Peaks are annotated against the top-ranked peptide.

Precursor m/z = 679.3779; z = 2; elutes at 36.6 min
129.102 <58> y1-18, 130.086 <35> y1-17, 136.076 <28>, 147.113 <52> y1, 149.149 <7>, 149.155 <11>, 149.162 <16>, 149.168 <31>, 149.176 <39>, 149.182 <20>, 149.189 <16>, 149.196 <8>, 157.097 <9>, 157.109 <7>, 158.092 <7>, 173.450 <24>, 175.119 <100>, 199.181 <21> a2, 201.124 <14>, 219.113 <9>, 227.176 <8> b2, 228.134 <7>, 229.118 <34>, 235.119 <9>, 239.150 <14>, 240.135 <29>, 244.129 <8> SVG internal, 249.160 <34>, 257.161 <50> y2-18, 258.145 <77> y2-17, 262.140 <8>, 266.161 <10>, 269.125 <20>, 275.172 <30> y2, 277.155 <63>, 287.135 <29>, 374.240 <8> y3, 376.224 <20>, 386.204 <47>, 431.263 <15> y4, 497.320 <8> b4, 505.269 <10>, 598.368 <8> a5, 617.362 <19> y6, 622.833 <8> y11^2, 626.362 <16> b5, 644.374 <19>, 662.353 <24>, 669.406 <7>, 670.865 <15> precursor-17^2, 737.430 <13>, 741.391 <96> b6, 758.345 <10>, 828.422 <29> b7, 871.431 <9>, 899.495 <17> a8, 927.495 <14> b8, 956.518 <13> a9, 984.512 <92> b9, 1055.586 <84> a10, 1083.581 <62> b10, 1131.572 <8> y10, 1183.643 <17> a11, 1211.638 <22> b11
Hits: {"IINREN[+0.9840]SVGVQK": 0.99}
PTMs: deamidation on N6
Chemical formula: C57H100N18O20
Monoisotopic mass: 1356.7361 Da
Precursor mass error: +3.8 ppm
Cleavages seen: 10 of 11
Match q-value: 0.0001
Protein: Alpha-2-macroglobulin family protein (HMPREF0397_0223, D5RAI8)
Protein positions: 606-617
Species: Fusobacterium nucleatum
Neutral mass: 1356.741 Da

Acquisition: The sample comes from Fusobacterium nucleatum subsp. nucleatum ATCC 23726. Conditions of this sample: strain: ATCC 23726; material: cells; genome: NZ_CP028109.1. Digestion protease: trypsin. MS2 spectra: HCD, acquired on Orbitrap Fusion.